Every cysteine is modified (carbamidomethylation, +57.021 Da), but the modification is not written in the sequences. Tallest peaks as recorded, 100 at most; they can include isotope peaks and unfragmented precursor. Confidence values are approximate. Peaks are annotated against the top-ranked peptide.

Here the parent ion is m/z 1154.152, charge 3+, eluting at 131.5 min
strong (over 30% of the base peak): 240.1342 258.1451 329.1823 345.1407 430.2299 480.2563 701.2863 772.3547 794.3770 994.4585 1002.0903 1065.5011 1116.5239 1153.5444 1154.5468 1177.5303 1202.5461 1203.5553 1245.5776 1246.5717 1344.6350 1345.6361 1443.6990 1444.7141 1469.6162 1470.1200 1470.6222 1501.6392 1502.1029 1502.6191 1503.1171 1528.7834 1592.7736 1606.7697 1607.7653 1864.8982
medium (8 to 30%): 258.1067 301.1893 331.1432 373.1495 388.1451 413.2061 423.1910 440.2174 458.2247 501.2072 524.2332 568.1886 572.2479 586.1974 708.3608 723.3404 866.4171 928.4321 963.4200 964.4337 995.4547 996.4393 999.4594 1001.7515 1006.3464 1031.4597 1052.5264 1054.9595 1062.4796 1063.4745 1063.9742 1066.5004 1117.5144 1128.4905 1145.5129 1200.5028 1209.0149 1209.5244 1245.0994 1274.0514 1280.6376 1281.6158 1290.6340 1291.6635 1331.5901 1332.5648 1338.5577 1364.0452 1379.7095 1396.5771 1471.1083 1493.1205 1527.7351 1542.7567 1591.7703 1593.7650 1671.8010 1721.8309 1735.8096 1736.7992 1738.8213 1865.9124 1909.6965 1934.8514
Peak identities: y4+ 480.2563; y6+ 723.3404; y7+ 794.3770; y9+ 994.4585; y10+ 1065.5011; y11+ 1202.5461; y12+ 1331.5901; y18++ 1063.4745; y20++ 1209.5244; y21++ 1274.0514; y22++ 1338.5577; y25++ 1502.1029; b3+ 258.1451; b4+ 329.1823; b5+ 458.2247; y18-CH4SO++ 1031.4597; y18-NH3++ 1054.9595; y20-H2O++ 1200.5028; y25-CH4SO++ 1470.1200; y25-H2O++ 1493.1205; b3-H2O+ 240.1342; b5-H2O+ 440.2174; a4+ 301.1893; a5+ 430.2299; int. GAE 258.1067; int. SGAE 345.1407; int. PDDEE 586.1974; y9+ iso1 995.4547; y18++ iso1 1063.9742; y10+ iso1 1066.5004; y11+ iso1 1203.5553; y25-CH4SO++ iso1 1470.6222
Peptide call: LSGAEPDDEEYQ(+0.98)EFEEM(+15.99)LEHAEAAQDFASR, probability 70%; else LSGAEPDDEEYQEFEEM(+15.99)LEHAEAAQDFASR isolated at M+1, probability 25%
Species: Mus musculus

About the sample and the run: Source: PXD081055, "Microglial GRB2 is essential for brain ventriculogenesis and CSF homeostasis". The sample derives from Mus musculus. Digestion: trypsin. Data were collected with HCD fragmentation on Q Exactive Plus.